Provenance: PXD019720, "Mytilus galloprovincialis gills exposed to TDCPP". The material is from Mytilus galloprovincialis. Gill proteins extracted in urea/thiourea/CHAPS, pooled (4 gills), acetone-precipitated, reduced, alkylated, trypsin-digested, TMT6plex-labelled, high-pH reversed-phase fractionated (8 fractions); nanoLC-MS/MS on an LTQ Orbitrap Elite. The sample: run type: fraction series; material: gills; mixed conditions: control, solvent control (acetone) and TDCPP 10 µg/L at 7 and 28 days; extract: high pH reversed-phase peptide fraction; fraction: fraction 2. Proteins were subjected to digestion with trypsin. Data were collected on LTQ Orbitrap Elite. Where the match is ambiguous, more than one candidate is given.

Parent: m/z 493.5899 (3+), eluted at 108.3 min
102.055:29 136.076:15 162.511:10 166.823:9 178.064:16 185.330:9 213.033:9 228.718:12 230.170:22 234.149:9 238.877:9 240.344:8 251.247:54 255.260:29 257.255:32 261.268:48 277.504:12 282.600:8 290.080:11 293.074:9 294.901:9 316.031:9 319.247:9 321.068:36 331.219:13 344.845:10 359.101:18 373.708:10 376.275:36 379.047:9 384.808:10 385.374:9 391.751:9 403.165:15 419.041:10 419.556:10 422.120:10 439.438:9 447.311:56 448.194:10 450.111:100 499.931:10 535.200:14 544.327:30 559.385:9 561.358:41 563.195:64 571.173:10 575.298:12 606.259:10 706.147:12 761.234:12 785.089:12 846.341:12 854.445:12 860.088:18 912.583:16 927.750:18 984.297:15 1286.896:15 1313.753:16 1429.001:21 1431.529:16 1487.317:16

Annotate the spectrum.
imm. E at 102.055; cleaved tag at 230.170; a2 at 293.074; b2 at 321.068; y1 at 376.275; internal C(cam)EI at 403.165; a3 at 422.120; y2 at 447.311; b3 at 450.111; a4 at 535.200; y3-NH3 at 544.327; y3 at 561.358; b4 at 563.195

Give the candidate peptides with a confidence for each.
C(cam)C(cam)EIIELNAK(tmt)
Confidence: 99%

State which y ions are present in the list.
y1, y2 and y3.